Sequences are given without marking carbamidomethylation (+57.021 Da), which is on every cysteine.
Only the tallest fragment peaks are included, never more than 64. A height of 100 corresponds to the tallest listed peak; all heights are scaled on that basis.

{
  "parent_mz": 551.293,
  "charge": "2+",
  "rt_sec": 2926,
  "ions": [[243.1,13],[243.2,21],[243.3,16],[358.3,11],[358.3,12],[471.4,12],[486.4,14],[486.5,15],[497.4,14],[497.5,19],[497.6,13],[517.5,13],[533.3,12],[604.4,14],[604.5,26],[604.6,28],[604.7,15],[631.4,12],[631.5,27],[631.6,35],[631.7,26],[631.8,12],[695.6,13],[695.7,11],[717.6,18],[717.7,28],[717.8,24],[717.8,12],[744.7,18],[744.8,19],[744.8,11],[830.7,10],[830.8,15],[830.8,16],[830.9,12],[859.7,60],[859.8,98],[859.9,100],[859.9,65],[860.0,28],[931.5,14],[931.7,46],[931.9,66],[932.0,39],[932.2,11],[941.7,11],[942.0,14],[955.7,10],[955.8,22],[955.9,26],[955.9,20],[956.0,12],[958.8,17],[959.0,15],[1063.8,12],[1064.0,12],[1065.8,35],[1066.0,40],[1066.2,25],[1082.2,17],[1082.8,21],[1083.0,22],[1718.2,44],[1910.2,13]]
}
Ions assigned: 631.6 y5, 744.8 y6, 859.9 y7, 243.3 b2, 358.3 b3, 471.4 b4, 955.9 b8
Proposed sequence: LEDLDQIQK
Chance of being right: 45%
Next best: anything else - 55%
Observed mass: 1100.571 Da

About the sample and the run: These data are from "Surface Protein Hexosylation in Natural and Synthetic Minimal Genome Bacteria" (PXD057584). The study's record names Mycoplasmoides genitalium G37 and Mycoplasma mycoides subsp. capri str. GM12. Protein digestion was performed with trypsin. Spectrometer: LTQ Orbitrap Velos Pro. Low-resolution MS/MS; allow 0.5 m/z on fragment masses.